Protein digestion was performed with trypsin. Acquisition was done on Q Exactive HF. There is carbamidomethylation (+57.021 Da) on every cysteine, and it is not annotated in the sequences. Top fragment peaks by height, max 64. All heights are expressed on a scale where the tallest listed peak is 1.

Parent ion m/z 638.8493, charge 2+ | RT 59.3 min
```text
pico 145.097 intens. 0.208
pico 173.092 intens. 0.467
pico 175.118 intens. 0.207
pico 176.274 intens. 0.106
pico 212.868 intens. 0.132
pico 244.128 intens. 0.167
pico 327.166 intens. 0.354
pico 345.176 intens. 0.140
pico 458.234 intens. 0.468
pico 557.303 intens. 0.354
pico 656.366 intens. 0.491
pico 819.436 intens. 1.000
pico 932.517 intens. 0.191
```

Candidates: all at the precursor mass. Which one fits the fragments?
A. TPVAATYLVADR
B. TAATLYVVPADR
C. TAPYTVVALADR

B fits best. Counting the matched b and y ions gives 1 for A, 9 for B and 2 for C.

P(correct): 99%
Fragment assignments:
mz,ion
819.436,y_7
656.366,y_6
458.234,y_4
173.092,b_2
557.303,y_5
327.166,b_4-18
145.097,a_2
175.118,y_1
932.517,y_8
244.128,b_3
345.176,b_4